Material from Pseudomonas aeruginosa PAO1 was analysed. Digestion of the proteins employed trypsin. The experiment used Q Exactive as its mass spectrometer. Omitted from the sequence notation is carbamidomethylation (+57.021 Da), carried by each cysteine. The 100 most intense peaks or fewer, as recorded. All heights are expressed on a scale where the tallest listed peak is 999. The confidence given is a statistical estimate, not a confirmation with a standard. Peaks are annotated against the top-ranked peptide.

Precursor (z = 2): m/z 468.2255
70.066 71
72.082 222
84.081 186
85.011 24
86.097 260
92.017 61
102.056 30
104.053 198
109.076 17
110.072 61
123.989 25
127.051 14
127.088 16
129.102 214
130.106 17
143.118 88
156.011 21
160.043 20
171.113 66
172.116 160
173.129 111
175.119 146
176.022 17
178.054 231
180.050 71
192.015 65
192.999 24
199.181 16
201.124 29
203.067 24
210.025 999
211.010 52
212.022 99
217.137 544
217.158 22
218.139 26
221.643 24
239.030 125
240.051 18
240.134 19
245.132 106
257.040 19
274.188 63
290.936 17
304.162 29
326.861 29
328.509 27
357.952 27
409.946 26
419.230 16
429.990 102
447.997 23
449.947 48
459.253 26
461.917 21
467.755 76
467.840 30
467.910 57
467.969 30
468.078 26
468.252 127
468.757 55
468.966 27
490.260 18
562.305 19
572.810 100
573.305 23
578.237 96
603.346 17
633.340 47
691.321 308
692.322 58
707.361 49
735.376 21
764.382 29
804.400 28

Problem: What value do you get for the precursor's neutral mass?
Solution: Neutral mass = 2 × (m/z − 1.00728) = 934.436 Da.

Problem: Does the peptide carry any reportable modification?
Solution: No, nothing to report.

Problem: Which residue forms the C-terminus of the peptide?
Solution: Residue: arginine (R).

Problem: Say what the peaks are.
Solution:
217.137: a2
691.321: y5
86.097: imm L/I
104.053: imm M
175.119: y1
245.132: b2
578.237: y4
692.322: y5 M+1
102.056: imm E
304.162: y2
804.400: y6
218.139: a2 M+1

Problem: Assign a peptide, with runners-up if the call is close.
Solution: MILCNER, 0.98

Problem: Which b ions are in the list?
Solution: b2.

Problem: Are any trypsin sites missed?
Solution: Count: 0.

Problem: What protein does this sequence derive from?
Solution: Probable enoyl-CoA hydratase/isomerase (PA0745, Q9I5I4), residues 173 to 179.